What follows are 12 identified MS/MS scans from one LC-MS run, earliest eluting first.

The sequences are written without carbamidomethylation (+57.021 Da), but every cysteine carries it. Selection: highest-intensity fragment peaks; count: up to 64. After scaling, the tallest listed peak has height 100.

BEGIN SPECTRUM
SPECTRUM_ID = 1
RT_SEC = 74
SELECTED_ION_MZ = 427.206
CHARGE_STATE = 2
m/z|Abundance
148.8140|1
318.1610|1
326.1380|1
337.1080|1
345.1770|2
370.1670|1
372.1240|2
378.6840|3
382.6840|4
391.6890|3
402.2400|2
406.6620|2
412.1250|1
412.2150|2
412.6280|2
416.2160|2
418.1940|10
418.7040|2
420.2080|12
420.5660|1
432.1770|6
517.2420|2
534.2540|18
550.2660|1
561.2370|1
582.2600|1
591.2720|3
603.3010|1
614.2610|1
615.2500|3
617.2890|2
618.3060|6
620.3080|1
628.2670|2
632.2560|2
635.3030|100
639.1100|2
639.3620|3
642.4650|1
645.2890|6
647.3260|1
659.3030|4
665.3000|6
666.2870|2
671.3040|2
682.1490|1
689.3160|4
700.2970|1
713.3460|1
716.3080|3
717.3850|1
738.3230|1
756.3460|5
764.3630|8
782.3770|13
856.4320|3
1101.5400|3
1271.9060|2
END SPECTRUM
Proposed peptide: AFTNTDGK (0.98)
Chemical formula: C36H56N10O14
Peak identities: 382.6840 [y7-H2O²⁺], 391.6890 [y7²⁺], 420.2080 [y4], 432.1770 [internal TNTD], 517.2420 [b5-H2O], 534.2540 [y5], 617.2890 [y6-H2O], 635.3030 [y6], 764.3630 [y7-H2O], 782.3770 [y7]

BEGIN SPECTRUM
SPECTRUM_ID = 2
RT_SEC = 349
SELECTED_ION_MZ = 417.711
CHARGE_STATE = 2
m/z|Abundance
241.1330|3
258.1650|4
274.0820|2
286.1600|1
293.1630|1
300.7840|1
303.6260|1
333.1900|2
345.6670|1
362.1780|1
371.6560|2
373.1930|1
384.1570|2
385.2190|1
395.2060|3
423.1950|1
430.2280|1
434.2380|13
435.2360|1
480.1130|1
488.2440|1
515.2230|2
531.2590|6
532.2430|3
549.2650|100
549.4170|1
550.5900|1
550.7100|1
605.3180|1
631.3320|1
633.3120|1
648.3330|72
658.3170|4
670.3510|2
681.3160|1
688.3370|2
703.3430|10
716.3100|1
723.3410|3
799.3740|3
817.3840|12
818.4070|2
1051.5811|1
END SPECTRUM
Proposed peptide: WVDTTGR (0.99)
Chemical formula: C36H55N11O12
Peak identities: 286.1600 [b2], 333.1900 [y3], 373.1930 [a3], 434.2380 [y4], 531.2590 [y5-H2O], 532.2430 [y5-NH3], 549.2650 [y5], 648.3330 [y6]

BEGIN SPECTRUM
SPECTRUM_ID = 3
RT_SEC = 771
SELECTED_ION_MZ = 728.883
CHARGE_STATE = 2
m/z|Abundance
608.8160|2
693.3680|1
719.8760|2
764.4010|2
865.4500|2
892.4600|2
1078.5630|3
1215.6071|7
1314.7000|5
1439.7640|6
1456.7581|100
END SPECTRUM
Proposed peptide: AAVHSVQATISMNK (0.99)
Chemical formula: C61H105N19O20S
Peak identities: 693.3680 [b7], 719.8760 [prec-H2O²⁺], 764.4010 [b8], 865.4500 [b9], 892.4600 [y8], 1078.5630 [y10], 1215.6071 [y11], 1314.7000 [y12], 1456.7581 [prec]

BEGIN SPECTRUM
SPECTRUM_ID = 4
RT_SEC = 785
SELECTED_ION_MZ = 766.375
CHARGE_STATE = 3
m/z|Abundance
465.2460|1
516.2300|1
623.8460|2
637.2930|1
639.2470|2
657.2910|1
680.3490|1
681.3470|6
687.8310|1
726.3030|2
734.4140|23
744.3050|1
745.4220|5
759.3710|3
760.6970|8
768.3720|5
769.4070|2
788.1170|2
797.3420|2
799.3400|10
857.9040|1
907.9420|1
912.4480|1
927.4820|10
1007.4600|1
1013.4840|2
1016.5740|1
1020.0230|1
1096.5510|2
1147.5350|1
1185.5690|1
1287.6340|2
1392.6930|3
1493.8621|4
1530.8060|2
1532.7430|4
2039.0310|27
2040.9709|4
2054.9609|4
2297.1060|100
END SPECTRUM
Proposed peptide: EEPKVEEATVEEPAKEEEPK (0.90)
Chemical formula: C98H157N23O40
Peak identities: 516.2300 [internal KEEE], 680.3490 [y18³⁺], 760.6970 [prec-NH3³⁺], 857.9040 [y15²⁺], 927.4820 [y8], 1013.4840 [b9], 1020.0230 [y18²⁺], 1185.5690 [y10], 2039.0310 [y18], 2297.1060 [prec]

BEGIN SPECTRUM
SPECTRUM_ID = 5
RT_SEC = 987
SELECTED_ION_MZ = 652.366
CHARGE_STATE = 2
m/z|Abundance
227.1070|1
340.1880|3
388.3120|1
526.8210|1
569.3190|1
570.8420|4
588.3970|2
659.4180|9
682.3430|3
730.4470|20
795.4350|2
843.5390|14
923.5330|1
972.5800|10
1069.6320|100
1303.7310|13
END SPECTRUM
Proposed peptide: YAPEIAAEAIKK (0.99)
Chemical formula: C60H98N14O18
Peak identities: 227.1070 [internal PE], 340.1880 [internal PEI], 570.8420 [y11²⁺], 659.4180 [y6], 730.4470 [y7], 843.5390 [y8], 972.5800 [y9], 1069.6320 [y10], 1303.7310 [prec]

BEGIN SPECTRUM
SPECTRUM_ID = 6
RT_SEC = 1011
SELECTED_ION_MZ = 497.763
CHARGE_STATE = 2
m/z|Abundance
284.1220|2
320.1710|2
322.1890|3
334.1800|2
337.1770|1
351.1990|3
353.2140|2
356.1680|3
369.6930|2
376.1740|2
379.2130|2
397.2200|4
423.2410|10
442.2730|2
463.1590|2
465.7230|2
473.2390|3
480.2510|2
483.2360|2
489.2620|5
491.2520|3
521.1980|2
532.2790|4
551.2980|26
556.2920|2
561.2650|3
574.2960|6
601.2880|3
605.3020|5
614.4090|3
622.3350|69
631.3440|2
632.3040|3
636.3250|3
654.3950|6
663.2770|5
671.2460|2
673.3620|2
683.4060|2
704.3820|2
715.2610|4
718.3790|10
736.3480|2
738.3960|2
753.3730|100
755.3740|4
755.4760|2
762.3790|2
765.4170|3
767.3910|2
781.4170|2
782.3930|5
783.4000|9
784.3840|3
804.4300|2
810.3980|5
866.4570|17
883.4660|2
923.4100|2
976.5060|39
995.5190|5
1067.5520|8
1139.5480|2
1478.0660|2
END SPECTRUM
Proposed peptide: QLMAQTFR (0.99)
Chemical formula: C43H71N13O12S
Peak identities: 322.1890 [y2], 356.1680 [b3-NH3], 423.2410 [y3], 551.2980 [y4], 605.3020 [y5-NH3], 622.3350 [y5], 736.3480 [y6-NH3], 753.3730 [y6], 866.4570 [y7]

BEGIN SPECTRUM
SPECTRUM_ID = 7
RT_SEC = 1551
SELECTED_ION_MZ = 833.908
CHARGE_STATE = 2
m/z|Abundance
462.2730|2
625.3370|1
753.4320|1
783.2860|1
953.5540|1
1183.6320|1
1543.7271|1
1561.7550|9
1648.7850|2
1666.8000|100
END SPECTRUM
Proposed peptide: (pyro)-QDQETESIKYPAFK (0.90)
Chemical formula: C75H111N17O26
Peak identities: 462.2730 [y4], 625.3370 [y5], 753.4320 [y6], 783.2860 [b7-H2O], 953.5540 [y8], 1183.6320 [y10], 1666.8000 [prec]

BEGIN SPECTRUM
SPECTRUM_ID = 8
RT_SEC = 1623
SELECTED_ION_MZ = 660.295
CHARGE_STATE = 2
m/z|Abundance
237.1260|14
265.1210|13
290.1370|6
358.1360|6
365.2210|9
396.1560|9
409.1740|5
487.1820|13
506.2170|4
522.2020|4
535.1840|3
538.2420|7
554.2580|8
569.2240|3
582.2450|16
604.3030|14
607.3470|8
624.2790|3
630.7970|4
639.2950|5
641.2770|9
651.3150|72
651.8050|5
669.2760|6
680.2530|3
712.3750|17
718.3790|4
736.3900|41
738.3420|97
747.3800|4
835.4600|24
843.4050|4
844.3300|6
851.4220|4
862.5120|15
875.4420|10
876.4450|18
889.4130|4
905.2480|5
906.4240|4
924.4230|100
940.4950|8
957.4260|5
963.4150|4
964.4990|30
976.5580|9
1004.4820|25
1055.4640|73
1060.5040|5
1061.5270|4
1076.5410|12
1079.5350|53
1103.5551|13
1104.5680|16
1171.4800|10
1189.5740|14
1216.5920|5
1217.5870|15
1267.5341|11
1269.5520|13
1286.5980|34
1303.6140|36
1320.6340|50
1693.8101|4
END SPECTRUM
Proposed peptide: TYMWSPYTDR (0.99)
Chemical formula: C60H82N14O18S
Peak identities: 237.1260 [a2], 265.1210 [b2], 396.1560 [b3], 554.2580 [y4], 582.2450 [b4], 641.2770 [a5], 651.3150 [y5], 669.2760 [b5], 738.3420 [y6], 906.4240 [y7-H2O], 924.4230 [y7], 1055.4640 [y8]

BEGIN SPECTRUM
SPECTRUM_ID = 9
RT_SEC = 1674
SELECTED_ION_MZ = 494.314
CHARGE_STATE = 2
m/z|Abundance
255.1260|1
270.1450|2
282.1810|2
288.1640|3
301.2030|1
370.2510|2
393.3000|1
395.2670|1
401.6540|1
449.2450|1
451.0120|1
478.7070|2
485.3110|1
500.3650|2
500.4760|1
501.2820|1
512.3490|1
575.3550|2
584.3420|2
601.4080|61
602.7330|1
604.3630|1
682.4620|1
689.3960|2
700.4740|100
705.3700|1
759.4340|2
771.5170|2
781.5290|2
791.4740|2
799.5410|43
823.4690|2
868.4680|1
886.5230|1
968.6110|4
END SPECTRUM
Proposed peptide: STVVTLVIR (0.99)
Chemical formula: C44H82N12O13
Peak identities: 270.1450 [b3-H2O], 301.2030 [y5²⁺], 370.2510 [y3-NH3], 485.3110 [prec-H2O²⁺], 500.3650 [y4], 601.4080 [y5], 682.4620 [y6-H2O], 700.4740 [y6], 781.5290 [y7-H2O], 799.5410 [y7]

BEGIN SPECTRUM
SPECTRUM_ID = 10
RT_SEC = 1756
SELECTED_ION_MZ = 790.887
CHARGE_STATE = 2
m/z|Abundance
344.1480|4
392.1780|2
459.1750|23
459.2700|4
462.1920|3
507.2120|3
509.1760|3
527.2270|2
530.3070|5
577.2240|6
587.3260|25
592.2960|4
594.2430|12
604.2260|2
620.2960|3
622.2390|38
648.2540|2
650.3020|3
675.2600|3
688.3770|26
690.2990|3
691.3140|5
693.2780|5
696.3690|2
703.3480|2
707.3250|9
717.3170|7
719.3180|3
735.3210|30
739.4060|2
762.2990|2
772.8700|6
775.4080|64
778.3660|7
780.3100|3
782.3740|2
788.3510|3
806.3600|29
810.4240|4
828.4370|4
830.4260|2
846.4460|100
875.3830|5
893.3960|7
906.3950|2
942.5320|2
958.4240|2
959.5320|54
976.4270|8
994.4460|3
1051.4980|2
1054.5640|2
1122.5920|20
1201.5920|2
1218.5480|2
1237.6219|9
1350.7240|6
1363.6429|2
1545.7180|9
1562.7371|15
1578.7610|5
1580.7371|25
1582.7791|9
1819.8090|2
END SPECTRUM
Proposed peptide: DDIDYLASTGANAVR (0.99)
Chemical formula: C66H105N19O26
Peak identities: 344.1480 [b3], 459.1750 [b4], 459.2700 [y4], 507.2120 [internal DIDY], 530.3070 [y5], 587.3260 [y6], 594.2430 [a5], 604.2260 [b5-H2O], 622.2390 [b5], 688.3770 [y7], 707.3250 [a6], 717.3170 [b6-H2O], 735.3210 [b6], 775.4080 [y8], 778.3660 [a7], 782.3740 [prec-NH3²⁺], 788.3510 [b7-H2O], 806.3600 [b7], 828.4370 [y9-H2O], 846.4460 [y9], 875.3830 [b8-H2O], 893.3960 [b8], 959.5320 [y10], 976.4270 [b9-H2O], 994.4460 [b9], 1122.5920 [y11], 1237.6219 [y12]

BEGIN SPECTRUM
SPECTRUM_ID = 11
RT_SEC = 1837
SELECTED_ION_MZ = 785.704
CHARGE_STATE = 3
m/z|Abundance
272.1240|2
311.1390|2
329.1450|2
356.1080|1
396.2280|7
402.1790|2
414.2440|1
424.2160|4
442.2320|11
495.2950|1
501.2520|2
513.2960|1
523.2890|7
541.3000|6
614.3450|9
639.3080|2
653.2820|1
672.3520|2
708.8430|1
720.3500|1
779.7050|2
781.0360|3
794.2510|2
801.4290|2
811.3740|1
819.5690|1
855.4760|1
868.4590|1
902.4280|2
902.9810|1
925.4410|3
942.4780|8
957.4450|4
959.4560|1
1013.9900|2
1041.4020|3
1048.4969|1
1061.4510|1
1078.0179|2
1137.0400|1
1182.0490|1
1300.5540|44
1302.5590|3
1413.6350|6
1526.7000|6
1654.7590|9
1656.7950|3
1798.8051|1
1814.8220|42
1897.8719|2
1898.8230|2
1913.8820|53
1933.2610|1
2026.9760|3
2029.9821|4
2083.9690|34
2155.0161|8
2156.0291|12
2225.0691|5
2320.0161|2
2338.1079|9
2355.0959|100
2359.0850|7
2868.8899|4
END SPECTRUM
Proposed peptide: EAAGIVCQLLPADDTCHEDLK (0.90)
Chemical formula: C98H159N27O36S2
Peak identities: 272.1240 [b3], 311.1390 [b4-H2O], 329.1450 [b4], 424.2160 [b5-H2O], 442.2320 [b5], 501.2520 [internal IVCQ], 523.2890 [b6-H2O], 541.3000 [b6], 779.7050 [prec-H2O³⁺], 811.3740 [b8-H2O], 925.4410 [b9-NH3], 942.4780 [b9], 957.4450 [y16²⁺], 1013.9900 [y17²⁺], 1078.0179 [y19²⁺], 1300.5540 [y11], 1413.6350 [y12], 1526.7000 [y13], 1654.7590 [y14], 1814.8220 [y15], 1913.8820 [y16], 2026.9760 [y17], 2083.9690 [y18], 2155.0161 [y19], 2156.0291 [y19 iso1], 2355.0959 [prec]

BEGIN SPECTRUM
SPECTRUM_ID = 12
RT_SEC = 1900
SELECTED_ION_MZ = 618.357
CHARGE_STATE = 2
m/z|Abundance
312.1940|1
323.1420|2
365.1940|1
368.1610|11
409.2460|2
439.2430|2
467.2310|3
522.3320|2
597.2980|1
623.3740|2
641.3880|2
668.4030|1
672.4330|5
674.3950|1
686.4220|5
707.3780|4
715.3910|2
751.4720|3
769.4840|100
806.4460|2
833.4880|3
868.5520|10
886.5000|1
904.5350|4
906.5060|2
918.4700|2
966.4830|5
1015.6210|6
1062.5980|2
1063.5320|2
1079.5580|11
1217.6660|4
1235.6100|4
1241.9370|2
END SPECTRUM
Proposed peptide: GYFVPPTIITK (0.90)
Chemical formula: C61H94N12O15
Peak identities: 312.1940 [internal PTI], 368.1610 [b3], 409.2460 [internal PPTI], 467.2310 [b4], 522.3320 [internal PPTII], 623.3740 [internal PPTIIT], 672.4330 [y6], 751.4720 [y7-H2O], 769.4840 [y7], 868.5520 [y8], 1015.6210 [y9]

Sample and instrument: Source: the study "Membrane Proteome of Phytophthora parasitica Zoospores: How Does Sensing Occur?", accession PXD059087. Origin (species): Phytophthora nicotianae. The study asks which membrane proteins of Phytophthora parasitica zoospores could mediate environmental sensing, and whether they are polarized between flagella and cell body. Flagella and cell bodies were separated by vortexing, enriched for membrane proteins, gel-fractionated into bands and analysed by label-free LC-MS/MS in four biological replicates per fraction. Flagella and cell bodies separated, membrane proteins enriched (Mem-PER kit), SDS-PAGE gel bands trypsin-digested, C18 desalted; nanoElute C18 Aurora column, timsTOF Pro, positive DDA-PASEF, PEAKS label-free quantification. The sample: material: zoospore flagella membrane fraction; time: zoospore stage; medium: V8 liquid medium, then 2% water agar for 7 days, zoospores released in water; extract: membrane-enriched (Mem-PER), SDS-PAGE gel band in-gel tryptic digest. The sample was digested using trypsin. Acquisition was done on timsTOF Pro.